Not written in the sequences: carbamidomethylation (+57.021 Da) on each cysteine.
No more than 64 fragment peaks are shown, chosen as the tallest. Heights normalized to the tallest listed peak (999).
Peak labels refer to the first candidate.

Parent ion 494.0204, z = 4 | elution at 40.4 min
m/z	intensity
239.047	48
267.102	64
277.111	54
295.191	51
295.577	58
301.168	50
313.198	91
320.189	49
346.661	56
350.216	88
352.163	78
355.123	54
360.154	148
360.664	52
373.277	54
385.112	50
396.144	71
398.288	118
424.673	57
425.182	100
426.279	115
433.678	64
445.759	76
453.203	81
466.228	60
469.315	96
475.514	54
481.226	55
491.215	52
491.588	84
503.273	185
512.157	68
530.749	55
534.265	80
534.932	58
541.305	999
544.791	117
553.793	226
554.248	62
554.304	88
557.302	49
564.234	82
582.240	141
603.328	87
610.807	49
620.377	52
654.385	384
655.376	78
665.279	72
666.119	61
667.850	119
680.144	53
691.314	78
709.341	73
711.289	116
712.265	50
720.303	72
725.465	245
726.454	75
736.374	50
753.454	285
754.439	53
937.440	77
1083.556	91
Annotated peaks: y3 +LIK (373.277), y5^2 +HE (320.189), y9 (1083.556), y10^2 +H (610.807), y14^3 (554.304), b3 +RVG (313.198), b4 +I (426.279), b5 +D (541.305), b6 +L (654.385), b7 +V (753.454), b8^2 +H (445.759), b9^2 +D (503.273), b10^2 +T (553.793), b11^2 +V (603.328), b12^2 +E (667.850), b13^2 +H (736.374), b14^3 +E (534.265), b3-18 (295.191), b10-18^2 (544.791), internal LVH (350.216), internal EHE (396.144), internal VHDT (453.203)
Ranking:
* RVGIDLVHDTVEHELIK - 0.99
Modified residues: none | Elemental formula: C87H145N25O27 | Theoretical neutral mass: 1972.0742 Da | Precursor mass error: -11.0 ppm | Cleavages seen: 12 of 16 | Measured neutral mass: 1972.052 Da | Stretches of unproven order: R1-G3, L15-K17

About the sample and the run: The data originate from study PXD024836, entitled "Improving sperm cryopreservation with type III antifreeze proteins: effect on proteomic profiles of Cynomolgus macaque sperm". The proteins were cleaved with trypsin. Source instrument: timsTOF Pro.